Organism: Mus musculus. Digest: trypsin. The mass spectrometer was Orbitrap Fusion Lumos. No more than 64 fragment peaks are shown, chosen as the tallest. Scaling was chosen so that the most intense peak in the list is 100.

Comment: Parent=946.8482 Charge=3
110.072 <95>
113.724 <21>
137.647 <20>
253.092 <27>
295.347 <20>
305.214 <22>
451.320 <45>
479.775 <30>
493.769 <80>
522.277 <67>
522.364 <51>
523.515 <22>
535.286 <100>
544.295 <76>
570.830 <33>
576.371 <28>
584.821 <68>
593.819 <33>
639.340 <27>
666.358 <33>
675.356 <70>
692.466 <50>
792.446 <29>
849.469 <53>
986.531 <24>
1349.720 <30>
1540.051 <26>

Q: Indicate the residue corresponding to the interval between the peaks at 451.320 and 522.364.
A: The residue mass of alanine (A) is 71.037, which matches the gap of 71.044.

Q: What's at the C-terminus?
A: K (lysine).

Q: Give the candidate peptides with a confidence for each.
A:
1. (+304.21)-TGISEGHTVYIVHDGFEGLAK(+304.21): very high, 99%

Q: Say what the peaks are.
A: {"immonium H": 110.072, "internal HD": 253.092, "cleaved tag": 305.214, "y_1+": 451.320, "b_7++": 493.769, "y_2+": 522.364, "b_8-H2O++": 535.286, "b_8++": 544.295, "b_3+": 576.371, "b_9-H2O++": 584.821, "b_9++": 593.819, "y_9++": 639.340, "b_10-H2O++": 666.358, "b_10++": 675.356, "y_4+": 692.466, "b_5+": 792.446, "b_6+": 849.469, "b_7+": 986.531, "b_10+": 1349.720}

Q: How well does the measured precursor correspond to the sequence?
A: The calculated value is m/z 946.8476, and the resulting error is +0.7 ppm.

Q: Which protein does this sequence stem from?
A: ATP-dependent 6-phosphofructokinase, liver type (Pfkl, P12382), residues 424 to 444.